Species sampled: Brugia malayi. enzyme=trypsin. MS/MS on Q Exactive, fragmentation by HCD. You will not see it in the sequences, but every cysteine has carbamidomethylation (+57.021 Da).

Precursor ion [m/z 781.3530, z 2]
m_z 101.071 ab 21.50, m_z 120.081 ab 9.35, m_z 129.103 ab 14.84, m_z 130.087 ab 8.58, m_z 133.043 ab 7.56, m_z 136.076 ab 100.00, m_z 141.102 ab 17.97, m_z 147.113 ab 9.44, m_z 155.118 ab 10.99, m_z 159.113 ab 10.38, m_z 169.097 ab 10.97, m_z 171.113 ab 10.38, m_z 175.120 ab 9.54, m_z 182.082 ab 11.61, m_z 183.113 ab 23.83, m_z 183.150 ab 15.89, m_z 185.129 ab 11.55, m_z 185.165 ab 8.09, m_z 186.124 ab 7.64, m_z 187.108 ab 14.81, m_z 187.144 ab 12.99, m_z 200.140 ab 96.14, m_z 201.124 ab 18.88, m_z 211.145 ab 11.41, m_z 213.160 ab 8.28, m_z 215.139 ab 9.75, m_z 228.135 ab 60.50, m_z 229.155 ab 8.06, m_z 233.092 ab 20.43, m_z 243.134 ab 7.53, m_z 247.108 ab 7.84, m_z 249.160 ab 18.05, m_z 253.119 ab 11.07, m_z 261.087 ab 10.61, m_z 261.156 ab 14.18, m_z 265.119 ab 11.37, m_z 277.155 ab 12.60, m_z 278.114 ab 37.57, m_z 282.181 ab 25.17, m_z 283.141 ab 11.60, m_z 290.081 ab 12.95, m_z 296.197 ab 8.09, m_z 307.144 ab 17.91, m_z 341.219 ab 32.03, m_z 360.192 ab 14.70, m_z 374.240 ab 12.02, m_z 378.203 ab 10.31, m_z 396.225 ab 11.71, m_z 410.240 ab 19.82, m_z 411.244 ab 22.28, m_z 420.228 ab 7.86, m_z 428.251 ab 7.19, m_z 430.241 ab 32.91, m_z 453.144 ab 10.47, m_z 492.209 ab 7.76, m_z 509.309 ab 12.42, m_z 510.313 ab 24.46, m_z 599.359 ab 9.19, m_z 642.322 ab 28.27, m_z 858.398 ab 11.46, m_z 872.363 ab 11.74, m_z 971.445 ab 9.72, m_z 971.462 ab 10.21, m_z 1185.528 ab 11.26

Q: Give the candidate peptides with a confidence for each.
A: {"YNVDVVCEYICK": "99%"}

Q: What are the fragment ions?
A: y1-H2O+ at 129.10; y1-NH3+ at 130.09; imm. C(cam) at 133.04; imm. Y at 136.08; y1+ at 147.11; b2-NH3+ at 261.09; b2+ at 278.11; y2+ at 307.14; y3+ at 420.23; internal CEY at 453.14; b4+ at 492.21; y6+ at 872.36; y9+ at 1185.53

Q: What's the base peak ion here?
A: m/z 136.076: imm. Y, the immonium ion of tyrosine.

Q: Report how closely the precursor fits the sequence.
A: Calc. m/z 781.3549, error -2.4 ppm.

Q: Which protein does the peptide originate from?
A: protein-synthesizing GTPase (Bma-eif-2gamma, A0A1P6BLB3), residues 238 to 249 (shared; other genes: 1).